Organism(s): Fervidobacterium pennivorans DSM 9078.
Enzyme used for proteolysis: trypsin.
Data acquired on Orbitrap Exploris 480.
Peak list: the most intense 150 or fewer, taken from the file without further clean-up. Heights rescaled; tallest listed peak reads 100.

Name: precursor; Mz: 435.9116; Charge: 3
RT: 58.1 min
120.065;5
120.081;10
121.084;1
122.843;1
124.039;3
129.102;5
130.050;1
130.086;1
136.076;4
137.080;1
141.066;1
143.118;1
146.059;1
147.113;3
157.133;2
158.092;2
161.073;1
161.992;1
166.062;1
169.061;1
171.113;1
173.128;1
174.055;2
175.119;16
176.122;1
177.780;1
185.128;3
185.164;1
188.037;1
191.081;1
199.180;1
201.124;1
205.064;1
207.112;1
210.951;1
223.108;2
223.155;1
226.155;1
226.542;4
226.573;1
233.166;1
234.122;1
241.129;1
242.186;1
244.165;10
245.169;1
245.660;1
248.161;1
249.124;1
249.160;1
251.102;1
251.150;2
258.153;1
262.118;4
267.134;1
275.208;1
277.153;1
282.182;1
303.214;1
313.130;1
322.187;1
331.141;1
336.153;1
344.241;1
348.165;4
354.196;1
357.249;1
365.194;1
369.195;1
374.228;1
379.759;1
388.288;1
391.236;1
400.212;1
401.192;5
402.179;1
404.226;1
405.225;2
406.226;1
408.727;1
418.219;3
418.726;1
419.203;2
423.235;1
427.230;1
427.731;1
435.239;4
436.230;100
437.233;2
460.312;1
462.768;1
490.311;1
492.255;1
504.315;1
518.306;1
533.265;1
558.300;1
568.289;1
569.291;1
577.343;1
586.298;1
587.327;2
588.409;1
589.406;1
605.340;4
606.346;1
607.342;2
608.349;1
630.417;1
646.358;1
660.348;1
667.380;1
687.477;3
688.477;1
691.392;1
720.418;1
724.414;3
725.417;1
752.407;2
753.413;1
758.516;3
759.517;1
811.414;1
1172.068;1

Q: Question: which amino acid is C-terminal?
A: It is lysine (K).

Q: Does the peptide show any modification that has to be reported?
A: Nope.

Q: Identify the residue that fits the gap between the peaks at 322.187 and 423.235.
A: Here the gap is 101.048, a match for threonine (T) with its residue mass of 101.048.

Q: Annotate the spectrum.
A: y1-H2O = 129.102; y1-NH3 = 130.086; Imm-Y = 136.076; Imm-Y M+1 = 137.080; y1 = 147.113; a2 = 223.155; y2-H2O = 226.155; y2 = 244.165; y2 M+1 = 245.169; b2 = 251.150; b3 = 322.187; y3 = 357.249; b4-H2O = 405.225; b4-H2O M+1 = 406.226; b4 = 423.235; a5 = 558.300; b5-H2O = 568.289; b5-H2O M+1 = 569.291; b5 = 586.298; y5 = 607.342; y5 M+1 = 608.349

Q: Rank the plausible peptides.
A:
* LHATYLSYLPK (firm)

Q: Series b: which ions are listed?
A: b2, b3, b4 and b5.

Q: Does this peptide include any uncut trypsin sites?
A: Missed cleavages: none.

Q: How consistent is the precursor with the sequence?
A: Calculated m/z: 435.9116; error: +0.1 ppm.

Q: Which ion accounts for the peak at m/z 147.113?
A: That's y1 at m/z 147.113, in other words the last residue (K), charge 1+.